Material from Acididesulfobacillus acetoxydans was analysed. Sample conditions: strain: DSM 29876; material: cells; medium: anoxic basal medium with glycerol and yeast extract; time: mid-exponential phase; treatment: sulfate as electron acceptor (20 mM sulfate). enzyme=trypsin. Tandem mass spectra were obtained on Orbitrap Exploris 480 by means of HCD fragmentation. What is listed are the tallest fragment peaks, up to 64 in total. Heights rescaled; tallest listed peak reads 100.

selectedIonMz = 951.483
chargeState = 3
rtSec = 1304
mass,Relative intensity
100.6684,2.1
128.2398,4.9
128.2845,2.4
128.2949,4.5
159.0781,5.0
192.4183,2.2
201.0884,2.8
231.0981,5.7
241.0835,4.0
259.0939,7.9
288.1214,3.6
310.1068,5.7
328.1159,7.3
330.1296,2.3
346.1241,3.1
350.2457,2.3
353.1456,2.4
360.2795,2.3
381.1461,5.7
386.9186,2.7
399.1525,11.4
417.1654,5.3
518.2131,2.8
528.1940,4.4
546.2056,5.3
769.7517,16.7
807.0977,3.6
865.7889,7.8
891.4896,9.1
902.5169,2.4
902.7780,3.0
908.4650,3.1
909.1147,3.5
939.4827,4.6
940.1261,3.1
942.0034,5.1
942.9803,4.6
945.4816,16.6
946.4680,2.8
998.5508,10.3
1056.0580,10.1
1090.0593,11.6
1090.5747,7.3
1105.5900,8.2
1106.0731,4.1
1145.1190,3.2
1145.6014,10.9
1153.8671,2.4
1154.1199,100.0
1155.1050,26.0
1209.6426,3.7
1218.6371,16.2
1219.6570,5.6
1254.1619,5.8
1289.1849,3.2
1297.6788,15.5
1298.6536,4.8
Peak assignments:
y15++	891.4896
y16++	942.0034
y17++	998.5508
y18++	1056.0580
y19++	1105.5900
y20++	1154.1199
y21++	1218.6371
y22++	1254.1619
y23++	1297.6788
y24+++	908.4650
b2+	259.0939
b3+	346.1241
b4+	417.1654
b5+	546.2056
y20-H2O++	1145.1190
y20-NH3++	1145.6014
y21-H2O++	1209.6426
y23-NH3++	1289.1849
b2-H2O+	241.0835
b3-H2O+	328.1159
b4-H2O+	399.1525
b5-H2O+	528.1940
a2+	231.0981
a5+	518.2131
precursor-H2O+++	945.4816
int SA	159.0781
int AE	201.0884
int ESA	288.1214
Candidates:
#1 EESAEPVDLTGRPISNHEELQRFAK: 0.90
Mods: none | Calculated monoisotopic mass: 2851.4100 Da | Explained intensity: 65% | Bonds covered: 10 of 24 | Protein match: NTF2-like domain protein (DEACI_2452, A0A8S0VXC6) | Residues: 137-161 | Organism: Acididesulfobacillus acetoxydans | Order taken from the database: G11-K25